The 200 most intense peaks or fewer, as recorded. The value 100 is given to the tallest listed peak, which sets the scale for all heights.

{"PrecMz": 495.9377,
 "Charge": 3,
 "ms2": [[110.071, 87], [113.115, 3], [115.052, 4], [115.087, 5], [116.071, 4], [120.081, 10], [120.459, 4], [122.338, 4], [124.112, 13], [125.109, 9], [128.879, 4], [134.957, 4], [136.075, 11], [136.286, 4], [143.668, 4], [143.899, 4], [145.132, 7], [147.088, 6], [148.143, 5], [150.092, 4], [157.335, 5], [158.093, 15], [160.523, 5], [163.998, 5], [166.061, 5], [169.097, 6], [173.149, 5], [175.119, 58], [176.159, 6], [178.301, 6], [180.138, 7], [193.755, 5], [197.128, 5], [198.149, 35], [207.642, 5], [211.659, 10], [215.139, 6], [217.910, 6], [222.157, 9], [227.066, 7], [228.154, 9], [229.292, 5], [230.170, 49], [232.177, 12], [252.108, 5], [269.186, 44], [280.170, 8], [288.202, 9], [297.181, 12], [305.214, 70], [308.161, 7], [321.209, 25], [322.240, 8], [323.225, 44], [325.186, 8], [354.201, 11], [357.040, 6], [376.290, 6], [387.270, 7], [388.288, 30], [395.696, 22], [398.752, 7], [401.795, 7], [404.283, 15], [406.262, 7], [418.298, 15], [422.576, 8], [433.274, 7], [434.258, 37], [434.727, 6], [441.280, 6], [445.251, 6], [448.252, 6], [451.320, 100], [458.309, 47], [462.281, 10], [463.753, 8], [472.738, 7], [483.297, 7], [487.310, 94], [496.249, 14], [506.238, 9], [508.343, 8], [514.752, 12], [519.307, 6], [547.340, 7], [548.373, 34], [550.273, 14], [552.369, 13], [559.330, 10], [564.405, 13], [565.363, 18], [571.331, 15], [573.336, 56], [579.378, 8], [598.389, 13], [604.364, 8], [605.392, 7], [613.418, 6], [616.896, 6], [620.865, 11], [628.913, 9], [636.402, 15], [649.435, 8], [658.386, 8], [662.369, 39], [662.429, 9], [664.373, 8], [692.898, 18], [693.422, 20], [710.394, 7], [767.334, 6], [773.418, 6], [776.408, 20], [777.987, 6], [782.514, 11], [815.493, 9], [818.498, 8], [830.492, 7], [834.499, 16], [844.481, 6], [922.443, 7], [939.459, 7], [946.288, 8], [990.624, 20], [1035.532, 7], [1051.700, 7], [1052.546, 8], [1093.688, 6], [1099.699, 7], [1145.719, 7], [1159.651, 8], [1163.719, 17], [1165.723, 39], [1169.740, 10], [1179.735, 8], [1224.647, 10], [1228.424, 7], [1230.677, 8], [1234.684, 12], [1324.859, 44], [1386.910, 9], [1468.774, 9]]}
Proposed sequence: [+304.2071]-EIDNHDAVLR
Confidence: secure
Close rivals: nothing close
PTMs: a TMTpro tag on the N-terminus | Chemical formula: C57[13C]7H105N17[15N]2O21 | Mass error: +0.3 ppm | Matched intensity: 27% | Organism: Mus musculus | Measured neutral mass: 1484.791 Da | Stretches of unproven order: none
Peak assignments:
- immonium H, 110.071
- y1-NH3, 158.093
- y1, 175.119
- y2, 288.202
- whole tag, 305.214
- y3, 387.270
- a1, 406.262
- b1, 434.258
- y4-NH3, 441.280
- y4, 458.309
- b6-NH3++, 506.238
- b6++, 514.752
- b2, 547.340
- b7++, 550.273
- y5, 573.336
- b3, 662.369
- y6, 710.394
- b4, 776.408
- y8-NH3, 922.443
- y8, 939.459
- y9-NH3, 1035.532
- y9, 1052.546

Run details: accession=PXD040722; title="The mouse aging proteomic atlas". This one is from Mus musculus. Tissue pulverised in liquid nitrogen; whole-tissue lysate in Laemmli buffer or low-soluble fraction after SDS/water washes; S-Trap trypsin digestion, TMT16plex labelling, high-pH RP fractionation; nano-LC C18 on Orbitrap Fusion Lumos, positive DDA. Experimental condition: strain: C57BL/6J; genotype: wild type; mixed in run: ages 6, 15, 24 and 30 months. Protein digestion was performed with trypsin. Note that the instrument was Orbitrap Fusion Lumos.